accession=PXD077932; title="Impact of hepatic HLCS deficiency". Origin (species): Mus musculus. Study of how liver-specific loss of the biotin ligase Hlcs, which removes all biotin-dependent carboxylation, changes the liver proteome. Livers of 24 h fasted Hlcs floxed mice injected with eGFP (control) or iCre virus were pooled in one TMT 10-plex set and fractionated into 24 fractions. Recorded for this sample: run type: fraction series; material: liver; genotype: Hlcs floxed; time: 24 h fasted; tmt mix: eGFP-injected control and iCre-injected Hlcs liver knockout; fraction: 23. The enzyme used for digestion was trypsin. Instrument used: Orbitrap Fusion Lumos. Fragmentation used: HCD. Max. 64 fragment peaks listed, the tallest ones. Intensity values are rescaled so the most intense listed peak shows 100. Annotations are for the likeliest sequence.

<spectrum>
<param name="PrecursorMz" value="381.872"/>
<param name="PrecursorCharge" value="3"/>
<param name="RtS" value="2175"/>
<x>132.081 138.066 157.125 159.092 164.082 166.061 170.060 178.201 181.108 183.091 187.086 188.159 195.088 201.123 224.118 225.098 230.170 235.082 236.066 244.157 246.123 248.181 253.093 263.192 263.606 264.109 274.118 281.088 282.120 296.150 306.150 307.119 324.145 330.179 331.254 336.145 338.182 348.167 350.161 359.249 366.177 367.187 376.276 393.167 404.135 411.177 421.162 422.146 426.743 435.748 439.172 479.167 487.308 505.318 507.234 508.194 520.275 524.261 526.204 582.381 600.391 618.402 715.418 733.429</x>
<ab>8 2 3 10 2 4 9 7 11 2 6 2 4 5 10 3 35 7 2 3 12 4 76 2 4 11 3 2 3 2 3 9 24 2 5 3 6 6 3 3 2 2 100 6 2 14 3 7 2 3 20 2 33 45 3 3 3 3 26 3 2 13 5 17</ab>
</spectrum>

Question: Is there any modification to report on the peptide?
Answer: Yes: a TMT 6/10/11-plex tag on K7.

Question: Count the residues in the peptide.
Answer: It has 7 residues.

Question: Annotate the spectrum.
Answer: 376.276 y1 +K[TMT6plex] | 505.318 y2 +E | 618.402 y3 +I | 733.429 y4 +D | 435.748 y5 2+ +H | 274.118 b2 +SW | 411.177 b3 +H | 526.204 b4 +D | 263.606 b4 2+ | 359.249 y1-NH3 | 487.308 y2-H2O | 244.157 y2-H2O 2+ | 600.391 y3-H2O | 715.418 y4-H2O | 426.743 y5-H2O 2+ | 520.275 y6-NH3 2+ | 393.167 b3-H2O | 508.194 b4-H2O | 246.123 a2 | 225.098 internal-HD-CO | 253.093 internal-HD | 296.150 internal-WH-CO | 324.145 internal-WH | 366.177 internal-HDI | 439.172 internal-WHD | 159.092 Imm-W | 230.170 whole tag

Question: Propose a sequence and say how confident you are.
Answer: SWHDIEK[TMT6plex]
Reliability: very strong

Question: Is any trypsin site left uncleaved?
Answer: Missed sites: 0.

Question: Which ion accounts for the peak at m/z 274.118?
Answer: m/z 274.118 corresponds to b2, i.e. the first 2 residues (SW), charge 1+.

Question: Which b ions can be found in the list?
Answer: b2, b3 and b4.